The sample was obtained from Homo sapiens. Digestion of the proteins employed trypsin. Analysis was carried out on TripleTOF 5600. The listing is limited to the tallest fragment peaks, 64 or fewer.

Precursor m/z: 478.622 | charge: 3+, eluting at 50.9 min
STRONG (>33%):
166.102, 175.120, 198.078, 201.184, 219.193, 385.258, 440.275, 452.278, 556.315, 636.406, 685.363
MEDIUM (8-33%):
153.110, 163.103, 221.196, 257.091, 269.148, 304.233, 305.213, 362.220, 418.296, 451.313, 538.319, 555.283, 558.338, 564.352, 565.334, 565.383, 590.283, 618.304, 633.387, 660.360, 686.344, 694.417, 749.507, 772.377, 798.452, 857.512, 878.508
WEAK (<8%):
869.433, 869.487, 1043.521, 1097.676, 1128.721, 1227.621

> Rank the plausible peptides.
[+304.2054]-FLALEGNPLR, fairly confident, 90%

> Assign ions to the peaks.
y1 175.120
y3 385.258
y6 685.363
y7 798.452
y8 869.487
b1 452.278
b3 636.406
cleaved tag 305.213

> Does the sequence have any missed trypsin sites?
Zero.